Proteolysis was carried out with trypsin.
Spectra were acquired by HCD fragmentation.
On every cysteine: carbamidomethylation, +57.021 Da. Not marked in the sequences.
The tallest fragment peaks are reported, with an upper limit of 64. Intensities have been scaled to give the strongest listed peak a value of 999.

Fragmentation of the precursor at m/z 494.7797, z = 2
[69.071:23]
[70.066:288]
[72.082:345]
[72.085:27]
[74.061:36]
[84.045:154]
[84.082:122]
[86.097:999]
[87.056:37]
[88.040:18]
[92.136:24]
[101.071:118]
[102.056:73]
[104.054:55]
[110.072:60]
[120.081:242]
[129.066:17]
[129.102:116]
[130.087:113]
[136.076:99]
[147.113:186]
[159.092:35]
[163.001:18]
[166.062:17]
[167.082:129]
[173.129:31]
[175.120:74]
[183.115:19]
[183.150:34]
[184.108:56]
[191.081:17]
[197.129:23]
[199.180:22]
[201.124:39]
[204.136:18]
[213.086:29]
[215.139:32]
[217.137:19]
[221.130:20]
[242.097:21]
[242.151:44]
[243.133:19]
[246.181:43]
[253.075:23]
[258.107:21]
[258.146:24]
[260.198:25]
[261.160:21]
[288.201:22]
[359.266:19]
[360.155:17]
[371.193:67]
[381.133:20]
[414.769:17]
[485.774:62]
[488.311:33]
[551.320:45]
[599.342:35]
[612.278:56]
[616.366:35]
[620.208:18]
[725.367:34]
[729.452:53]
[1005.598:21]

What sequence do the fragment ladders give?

Precursor m/z 494.7797 at 2+ works out to 987.545 Da neutral mass.

y fragments, read from the C-terminus, starting with one water and one proton (19.018):
y1 147.113: +128.095 = K
y2 246.181: +99.068 = V
y3 359.266: +113.085 = L/I
y4 488.311: +129.045 = E
y5 616.366: +128.055 = Q
y6 729.452: +113.086 = L/I
Remaining mass between the last y ion and MH+: 259.10 = a gap consistent with C(+57.02) + V, or M + Q

Together the steps give [259.10]LQELVK, with each open stretch written as its mass. Any L could be I.

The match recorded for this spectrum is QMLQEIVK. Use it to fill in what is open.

259.10: QM, 259.099 by calculation
Peptide mass: 987.542 Da (calculated).

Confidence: 99%
What each peak is: Imm-V = 72.082, Imm-E-H2O = 84.045, Imm-K-NH3 = 84.082, Imm-L/I = 86.097, a1 = 101.071, Imm-E = 102.056, Imm-M = 104.054, y1-H2O = 129.102, y1-NH3 = 130.087, y1 = 147.113, internal EI-CO = 215.139, b2-H2O = 242.097, internal LQ = 242.151, internal EI = 243.133, y2 = 246.181, internal QE = 258.107, y3 = 359.266, internal LQE = 371.193, p-H2O++ = 485.774, y4 = 488.311, y5-NH3 = 599.342, b5-H2O = 612.278, y5 = 616.366, b6-H2O = 725.367, y6 = 729.452